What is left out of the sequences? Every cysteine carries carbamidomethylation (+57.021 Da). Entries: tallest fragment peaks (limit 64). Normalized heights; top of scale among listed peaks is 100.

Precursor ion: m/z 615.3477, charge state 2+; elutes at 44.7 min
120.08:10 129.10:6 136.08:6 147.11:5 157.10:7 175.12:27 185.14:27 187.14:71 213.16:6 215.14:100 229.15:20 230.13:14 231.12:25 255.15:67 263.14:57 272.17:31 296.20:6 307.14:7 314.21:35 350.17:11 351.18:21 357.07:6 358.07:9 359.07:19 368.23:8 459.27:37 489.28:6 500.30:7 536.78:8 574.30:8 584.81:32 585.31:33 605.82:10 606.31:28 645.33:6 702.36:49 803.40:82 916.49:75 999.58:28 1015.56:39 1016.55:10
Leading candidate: TLVLTGAN(+0.98)GGIGR - 99%
Chemical formula: C52H92N16O18; Calculated monoisotopic mass: 1228.6776 Da; Bond coverage: 8 of 12; Taxon: Brucella abortus; Observed mass: 1228.681 Da; Order not fixed by the main ion series: T1-L2, G9-G12
Fragment matches: y1 175.12 | y5 459.27 | y6 574.30 | y7 645.33 | y8 702.36 | y9 803.40 | y10 916.49 | y11 1015.56 | b2 215.14 | b3 314.21 | b3-H2O 296.20 | a2 187.14 | internal LV 213.16

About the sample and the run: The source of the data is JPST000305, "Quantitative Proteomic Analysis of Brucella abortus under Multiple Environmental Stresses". The biological material was derived from Brucella abortus. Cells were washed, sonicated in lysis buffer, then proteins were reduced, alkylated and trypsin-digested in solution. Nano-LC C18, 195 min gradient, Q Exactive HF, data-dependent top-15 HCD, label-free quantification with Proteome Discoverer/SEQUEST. The sample: strain: 104-M; material: cells. Protease for the digest: trypsin.